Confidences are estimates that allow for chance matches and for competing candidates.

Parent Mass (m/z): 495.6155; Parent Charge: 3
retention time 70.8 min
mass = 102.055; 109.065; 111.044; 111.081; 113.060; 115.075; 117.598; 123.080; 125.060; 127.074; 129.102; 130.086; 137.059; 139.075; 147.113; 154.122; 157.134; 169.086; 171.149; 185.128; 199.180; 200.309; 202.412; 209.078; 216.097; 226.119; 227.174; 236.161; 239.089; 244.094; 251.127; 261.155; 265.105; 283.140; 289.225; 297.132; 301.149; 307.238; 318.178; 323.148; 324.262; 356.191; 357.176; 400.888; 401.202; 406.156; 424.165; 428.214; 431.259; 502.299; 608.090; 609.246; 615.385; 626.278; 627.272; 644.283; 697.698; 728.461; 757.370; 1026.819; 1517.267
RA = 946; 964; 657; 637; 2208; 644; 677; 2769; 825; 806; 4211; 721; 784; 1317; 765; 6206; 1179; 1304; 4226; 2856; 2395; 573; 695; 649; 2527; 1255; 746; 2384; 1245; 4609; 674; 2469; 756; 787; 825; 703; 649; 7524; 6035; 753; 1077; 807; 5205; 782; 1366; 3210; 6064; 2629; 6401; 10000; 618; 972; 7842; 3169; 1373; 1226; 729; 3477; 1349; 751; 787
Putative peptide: NELASEILIALGNK
Confidence: confident, 99%
Modifications: none
Precursor mass error: +0.0 ppm
Intensity explained: 56%
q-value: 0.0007
Taxon: Clostridioides difficile
Peak annotations: y1 (147.113); y2 (261.155); y3 (318.178); y4 (431.259); y5 (502.299); y6 (615.385); y7 (728.461); b2 (244.094); b3 (357.176); b4 (428.214); b6 (644.283); b7 (757.370); y1-H2O (129.102); y1-NH3 (130.086); y3-NH3 (301.149); b6-H2O (626.278); b6-NH3 (627.272); a2 (216.097); internal LA-CO (157.134); internal LA (185.128); internal IL-CO (199.180); internal IL (227.174); internal ALGN (356.191); internal ELAS (401.202); immonium E (102.055)

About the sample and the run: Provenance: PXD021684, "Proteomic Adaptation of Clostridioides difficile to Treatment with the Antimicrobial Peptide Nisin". Source organism: Clostridioides difficile 630. Conditions of this sample: strain: 630Δerm; genotype: wild type; material: cells; medium: brain heart infusion; treatment: none (control, before nisin); time: 0 min; extract: membrane fraction; method: Q Exactive, top10 DDA. The proteins were cleaved with trypsin. The method of fragmentation was HCD.